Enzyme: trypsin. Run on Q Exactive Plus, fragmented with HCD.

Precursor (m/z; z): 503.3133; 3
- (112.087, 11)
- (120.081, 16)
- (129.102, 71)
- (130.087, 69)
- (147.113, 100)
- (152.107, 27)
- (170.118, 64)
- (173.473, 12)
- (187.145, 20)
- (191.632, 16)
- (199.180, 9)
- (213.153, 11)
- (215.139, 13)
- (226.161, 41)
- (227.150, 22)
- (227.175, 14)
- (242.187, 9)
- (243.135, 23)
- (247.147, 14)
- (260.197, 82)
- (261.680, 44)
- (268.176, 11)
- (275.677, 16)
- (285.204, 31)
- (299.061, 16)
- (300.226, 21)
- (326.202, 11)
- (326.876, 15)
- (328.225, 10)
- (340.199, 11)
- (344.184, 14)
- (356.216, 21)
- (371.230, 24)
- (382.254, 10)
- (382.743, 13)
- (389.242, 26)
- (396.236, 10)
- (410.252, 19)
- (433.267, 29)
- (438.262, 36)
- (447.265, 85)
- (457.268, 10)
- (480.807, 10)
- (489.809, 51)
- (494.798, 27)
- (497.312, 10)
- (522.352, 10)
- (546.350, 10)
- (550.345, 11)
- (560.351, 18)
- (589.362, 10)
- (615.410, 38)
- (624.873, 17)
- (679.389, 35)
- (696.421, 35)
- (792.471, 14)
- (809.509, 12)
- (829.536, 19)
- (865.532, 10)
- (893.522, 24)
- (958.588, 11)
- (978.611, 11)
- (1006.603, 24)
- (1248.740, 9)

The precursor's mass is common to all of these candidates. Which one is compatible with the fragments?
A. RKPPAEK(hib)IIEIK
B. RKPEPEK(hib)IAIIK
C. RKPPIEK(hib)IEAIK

Candidate A.

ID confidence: highly likely, 90%
Fragment matches:
- immonium R-NH3, 112.087
- y1-H2O, 129.102
- y1-NH3, 130.087
- y1, 147.113
- b3++, 191.632
- internal-II-CO, 199.180
- internal-IE-CO, 215.139
- internal-II, 227.175
- y2-H2O, 242.187
- internal-IE, 243.135
- y2, 260.197
- b2-NH3, 268.176
- b5++, 275.677
- b2, 285.204
- internal-K(hib)I, 328.225
- b6++, 340.199
- internal-EK(hib), 344.184
- internal-IIE, 356.216
- y3-H2O, 371.230
- b3, 382.254
- y3, 389.242
- b7-H2O++, 438.262
- b7++, 447.265
- internal-EK(hib)I, 457.268
- b8-H2O++, 494.798
- precursor-H2O+++, 497.312
- a5, 522.352
- b5, 550.345
- b9++, 560.351
- y5, 615.410
- b10++, 624.873
- b6, 679.389
- y6, 829.536
- a7, 865.532
- b7, 893.522
- y7, 958.588
- a8, 978.611
- b8, 1006.603
- b10, 1248.740